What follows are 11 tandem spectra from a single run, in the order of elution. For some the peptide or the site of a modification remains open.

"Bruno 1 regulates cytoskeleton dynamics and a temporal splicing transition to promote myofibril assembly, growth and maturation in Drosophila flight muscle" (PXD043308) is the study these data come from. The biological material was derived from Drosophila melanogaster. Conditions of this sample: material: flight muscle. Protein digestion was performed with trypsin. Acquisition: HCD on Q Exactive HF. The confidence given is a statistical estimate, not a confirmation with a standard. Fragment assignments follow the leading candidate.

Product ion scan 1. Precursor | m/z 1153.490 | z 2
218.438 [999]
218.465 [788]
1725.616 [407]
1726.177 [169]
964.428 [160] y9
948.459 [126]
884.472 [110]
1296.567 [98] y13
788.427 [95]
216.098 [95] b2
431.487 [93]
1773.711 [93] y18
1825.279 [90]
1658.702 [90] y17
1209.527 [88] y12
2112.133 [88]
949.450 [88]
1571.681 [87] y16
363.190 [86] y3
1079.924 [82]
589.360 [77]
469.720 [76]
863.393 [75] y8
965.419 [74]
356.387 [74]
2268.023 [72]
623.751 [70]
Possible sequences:
1. TNTNTDSSSTSSSATGNTNNTDK picked at isotope +1: 0.90
Share of listed intensity explained: 20%; Bonds covered: 9 of 22; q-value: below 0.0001

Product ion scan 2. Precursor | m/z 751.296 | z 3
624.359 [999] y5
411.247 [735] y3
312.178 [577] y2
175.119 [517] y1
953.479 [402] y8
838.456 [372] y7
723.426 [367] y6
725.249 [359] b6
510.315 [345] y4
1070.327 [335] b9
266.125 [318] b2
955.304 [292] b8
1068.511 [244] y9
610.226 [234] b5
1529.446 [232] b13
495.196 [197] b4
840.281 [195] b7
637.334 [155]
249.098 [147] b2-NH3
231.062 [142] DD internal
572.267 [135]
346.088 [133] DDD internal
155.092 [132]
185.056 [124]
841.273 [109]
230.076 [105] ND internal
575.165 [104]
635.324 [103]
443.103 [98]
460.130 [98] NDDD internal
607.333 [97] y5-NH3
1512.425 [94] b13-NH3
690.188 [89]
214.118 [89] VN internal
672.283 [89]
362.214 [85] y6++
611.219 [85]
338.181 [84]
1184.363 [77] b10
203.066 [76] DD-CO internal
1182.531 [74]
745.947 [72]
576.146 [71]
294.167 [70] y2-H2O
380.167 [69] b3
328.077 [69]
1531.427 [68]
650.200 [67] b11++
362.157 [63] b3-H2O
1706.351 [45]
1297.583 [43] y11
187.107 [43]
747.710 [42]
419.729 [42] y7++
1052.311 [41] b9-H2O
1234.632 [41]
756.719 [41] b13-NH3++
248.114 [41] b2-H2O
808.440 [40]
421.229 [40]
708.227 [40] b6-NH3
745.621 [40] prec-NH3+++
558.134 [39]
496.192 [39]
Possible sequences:
1. HQNDDDDDDNDDDVNVVHR: 0.75

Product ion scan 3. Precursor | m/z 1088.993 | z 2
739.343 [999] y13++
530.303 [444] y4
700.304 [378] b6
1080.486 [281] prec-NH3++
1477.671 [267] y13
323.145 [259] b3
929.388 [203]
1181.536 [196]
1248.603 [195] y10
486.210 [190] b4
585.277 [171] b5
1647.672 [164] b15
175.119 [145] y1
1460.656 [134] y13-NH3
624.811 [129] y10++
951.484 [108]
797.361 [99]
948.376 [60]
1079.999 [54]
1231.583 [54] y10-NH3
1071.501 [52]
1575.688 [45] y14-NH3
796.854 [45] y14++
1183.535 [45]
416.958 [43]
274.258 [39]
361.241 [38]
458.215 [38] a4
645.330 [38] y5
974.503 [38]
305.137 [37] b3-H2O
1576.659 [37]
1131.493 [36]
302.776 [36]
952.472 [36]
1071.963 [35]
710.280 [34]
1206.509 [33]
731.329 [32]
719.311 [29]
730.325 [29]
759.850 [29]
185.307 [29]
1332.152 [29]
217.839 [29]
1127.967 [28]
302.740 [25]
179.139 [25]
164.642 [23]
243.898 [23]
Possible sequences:
1. ANHYVN[+0.9840]GGDFGNREDQINR: 0.90
Share of listed intensity explained: 72%; Bonds covered: 8 of 18; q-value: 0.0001

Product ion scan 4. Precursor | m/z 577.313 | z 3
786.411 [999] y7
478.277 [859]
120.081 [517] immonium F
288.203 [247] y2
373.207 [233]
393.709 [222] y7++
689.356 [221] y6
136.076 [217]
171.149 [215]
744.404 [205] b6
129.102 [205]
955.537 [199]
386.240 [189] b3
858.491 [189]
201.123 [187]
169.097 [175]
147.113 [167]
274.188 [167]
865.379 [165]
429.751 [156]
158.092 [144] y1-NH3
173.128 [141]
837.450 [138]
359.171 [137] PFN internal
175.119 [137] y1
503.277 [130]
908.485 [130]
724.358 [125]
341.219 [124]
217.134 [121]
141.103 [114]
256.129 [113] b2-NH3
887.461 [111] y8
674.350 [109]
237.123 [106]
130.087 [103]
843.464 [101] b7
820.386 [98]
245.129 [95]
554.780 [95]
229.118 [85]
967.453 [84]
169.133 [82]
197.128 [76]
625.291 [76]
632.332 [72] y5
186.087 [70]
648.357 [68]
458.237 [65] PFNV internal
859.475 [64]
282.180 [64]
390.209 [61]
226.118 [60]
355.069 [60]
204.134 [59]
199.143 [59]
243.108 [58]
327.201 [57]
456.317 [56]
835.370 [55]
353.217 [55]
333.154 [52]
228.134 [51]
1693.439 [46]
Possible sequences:
1. SK[+57.0215]IPFNVTPGSEQIR: 0.40
2. [+57.0215]-SKIPFNVTPGSEQIR: 0.35

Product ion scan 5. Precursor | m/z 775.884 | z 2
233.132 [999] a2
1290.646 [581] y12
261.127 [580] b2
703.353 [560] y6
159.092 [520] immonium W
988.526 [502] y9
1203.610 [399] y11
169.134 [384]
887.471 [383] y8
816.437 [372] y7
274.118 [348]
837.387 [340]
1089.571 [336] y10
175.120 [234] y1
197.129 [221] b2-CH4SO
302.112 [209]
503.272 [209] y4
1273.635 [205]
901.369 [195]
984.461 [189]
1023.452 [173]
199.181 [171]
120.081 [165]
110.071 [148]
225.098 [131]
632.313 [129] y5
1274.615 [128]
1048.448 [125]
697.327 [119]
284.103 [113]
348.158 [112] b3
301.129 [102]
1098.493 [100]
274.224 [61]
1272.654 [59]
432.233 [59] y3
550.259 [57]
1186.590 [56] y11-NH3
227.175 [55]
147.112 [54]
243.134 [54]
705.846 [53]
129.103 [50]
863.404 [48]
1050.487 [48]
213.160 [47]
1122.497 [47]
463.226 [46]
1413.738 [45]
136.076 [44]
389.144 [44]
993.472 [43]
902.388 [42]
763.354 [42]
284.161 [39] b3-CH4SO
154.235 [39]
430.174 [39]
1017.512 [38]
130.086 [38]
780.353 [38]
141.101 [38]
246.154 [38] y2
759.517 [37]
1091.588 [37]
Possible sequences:
1. M[+15.9949]LSNTTAIAEAWAR: 0.99
Share of listed intensity explained: 58%; Bonds covered: 12 of 13; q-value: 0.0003

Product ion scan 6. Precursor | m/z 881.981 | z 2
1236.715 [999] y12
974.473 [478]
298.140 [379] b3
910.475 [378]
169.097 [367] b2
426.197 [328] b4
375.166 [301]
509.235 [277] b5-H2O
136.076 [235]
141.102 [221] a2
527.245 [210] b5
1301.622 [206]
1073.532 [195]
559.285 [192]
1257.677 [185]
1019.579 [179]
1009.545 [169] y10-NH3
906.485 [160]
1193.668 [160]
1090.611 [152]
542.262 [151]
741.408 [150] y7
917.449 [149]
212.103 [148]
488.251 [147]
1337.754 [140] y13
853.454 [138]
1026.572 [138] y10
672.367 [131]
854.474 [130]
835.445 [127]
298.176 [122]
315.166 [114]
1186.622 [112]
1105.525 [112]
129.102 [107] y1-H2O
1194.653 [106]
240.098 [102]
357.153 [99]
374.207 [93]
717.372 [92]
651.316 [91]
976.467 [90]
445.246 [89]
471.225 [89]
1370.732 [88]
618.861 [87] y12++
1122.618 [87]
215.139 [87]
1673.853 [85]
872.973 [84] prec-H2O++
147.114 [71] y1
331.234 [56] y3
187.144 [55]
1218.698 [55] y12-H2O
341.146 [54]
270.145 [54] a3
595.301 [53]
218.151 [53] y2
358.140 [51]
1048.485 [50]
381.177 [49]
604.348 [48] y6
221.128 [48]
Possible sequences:
1. PAEQTPLTALHMAALAK: 0.99
Share of listed intensity explained: 40%; Bonds covered: 10 of 16; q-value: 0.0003

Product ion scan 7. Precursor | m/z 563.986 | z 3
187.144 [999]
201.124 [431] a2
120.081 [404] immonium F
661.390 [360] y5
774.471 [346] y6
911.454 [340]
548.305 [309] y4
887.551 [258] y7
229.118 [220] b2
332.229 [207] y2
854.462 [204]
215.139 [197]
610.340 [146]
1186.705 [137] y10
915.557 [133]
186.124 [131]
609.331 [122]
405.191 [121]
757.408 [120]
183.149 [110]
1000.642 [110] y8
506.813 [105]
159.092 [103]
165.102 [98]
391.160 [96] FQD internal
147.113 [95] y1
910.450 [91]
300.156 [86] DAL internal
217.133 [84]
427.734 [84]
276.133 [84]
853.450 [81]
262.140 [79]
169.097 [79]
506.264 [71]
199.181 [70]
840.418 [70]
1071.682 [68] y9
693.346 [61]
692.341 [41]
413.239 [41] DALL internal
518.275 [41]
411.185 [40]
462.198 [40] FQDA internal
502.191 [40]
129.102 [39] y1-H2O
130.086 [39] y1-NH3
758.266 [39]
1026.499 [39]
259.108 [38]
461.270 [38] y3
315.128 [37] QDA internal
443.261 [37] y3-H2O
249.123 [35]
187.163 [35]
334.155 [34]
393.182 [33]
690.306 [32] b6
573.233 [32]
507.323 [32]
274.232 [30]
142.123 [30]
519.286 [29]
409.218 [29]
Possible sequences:
1. VEFQDALLLLSEK[+57.0215]K: 0.90
Share of listed intensity explained: 44%; Bonds covered: 11 of 13; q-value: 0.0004

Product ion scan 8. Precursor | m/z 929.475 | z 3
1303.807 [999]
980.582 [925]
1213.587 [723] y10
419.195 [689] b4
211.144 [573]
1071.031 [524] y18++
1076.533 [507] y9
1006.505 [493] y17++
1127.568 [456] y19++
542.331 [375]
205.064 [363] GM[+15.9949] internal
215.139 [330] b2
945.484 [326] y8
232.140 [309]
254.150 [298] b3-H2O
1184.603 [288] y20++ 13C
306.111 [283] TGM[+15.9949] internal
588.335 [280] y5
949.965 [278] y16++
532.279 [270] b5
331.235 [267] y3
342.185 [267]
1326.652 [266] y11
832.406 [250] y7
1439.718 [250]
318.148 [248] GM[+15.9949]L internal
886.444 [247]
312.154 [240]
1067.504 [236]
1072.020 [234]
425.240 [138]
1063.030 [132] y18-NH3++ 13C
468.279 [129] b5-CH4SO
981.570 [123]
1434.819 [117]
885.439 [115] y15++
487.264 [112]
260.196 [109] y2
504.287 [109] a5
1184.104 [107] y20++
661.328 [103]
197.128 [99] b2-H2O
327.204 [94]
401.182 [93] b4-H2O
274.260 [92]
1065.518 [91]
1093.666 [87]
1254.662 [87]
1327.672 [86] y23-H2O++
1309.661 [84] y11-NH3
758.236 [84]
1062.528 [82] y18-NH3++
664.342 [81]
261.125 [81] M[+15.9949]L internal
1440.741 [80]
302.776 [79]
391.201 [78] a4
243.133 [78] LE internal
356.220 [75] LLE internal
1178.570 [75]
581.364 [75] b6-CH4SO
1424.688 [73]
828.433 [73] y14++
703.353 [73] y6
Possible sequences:
1. ITGM[+15.9949]LLEIENSELLHMIEDQEALK picked at isotope +1: 0.99
Share of listed intensity explained: 59%; Bonds covered: 17 of 23; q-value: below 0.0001

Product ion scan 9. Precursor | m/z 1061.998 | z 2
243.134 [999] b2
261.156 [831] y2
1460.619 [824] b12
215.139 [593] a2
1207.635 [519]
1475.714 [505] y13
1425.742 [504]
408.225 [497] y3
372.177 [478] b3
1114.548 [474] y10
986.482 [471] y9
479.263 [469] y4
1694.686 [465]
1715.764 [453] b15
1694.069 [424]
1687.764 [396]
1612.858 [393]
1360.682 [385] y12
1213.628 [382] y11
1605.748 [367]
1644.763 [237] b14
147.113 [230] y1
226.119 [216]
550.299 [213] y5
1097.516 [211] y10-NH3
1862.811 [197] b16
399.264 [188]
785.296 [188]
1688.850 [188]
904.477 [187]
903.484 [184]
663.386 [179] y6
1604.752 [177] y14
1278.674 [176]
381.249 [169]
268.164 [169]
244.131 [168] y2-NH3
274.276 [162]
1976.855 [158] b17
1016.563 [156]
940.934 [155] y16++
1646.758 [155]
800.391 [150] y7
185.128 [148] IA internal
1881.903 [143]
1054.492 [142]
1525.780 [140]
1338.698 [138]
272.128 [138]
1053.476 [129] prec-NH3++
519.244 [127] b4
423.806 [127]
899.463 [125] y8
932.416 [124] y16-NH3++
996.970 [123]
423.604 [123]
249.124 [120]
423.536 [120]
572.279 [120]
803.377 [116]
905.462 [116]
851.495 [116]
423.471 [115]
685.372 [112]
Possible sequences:
1. IEEFEDFVQSVDIAAFNK, carrying a sodium ion in place of a proton (+21.982 Da) at an undetermined site: 0.90

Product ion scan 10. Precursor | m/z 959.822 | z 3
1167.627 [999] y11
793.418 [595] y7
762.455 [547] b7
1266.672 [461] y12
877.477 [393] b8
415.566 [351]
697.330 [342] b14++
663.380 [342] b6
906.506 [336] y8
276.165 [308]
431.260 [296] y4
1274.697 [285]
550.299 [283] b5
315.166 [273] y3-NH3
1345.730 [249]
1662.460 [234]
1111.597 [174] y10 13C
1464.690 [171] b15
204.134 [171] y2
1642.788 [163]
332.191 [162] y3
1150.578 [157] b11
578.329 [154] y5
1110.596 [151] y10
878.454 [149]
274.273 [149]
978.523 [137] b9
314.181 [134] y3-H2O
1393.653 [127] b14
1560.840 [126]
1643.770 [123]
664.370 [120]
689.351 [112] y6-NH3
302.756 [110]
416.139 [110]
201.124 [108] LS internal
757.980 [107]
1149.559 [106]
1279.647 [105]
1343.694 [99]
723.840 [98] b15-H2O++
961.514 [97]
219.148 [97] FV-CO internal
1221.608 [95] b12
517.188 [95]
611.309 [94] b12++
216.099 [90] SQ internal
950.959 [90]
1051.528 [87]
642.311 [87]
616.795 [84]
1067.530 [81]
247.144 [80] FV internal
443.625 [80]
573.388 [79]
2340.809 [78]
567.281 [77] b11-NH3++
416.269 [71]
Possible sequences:
1. LAVHEIVDTN[+0.9840]GAGDAFVGGFLSQFVQGK: 0.95
Share of listed intensity explained: 65%; Bonds covered: 18 of 27; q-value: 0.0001

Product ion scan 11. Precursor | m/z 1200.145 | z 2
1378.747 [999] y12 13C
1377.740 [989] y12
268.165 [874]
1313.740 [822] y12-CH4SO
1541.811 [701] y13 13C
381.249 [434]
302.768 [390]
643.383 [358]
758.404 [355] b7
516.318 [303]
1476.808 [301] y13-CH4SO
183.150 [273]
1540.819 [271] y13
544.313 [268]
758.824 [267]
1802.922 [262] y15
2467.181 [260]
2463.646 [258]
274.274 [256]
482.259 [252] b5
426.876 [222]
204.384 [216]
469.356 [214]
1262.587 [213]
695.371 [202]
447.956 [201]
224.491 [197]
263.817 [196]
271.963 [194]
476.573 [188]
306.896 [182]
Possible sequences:
1. DVPLGLYVYPVLQAADIM[+15.9949]LYK picked at isotope +2: 0.90
Share of listed intensity explained: 45%; Bonds covered: 5 of 20; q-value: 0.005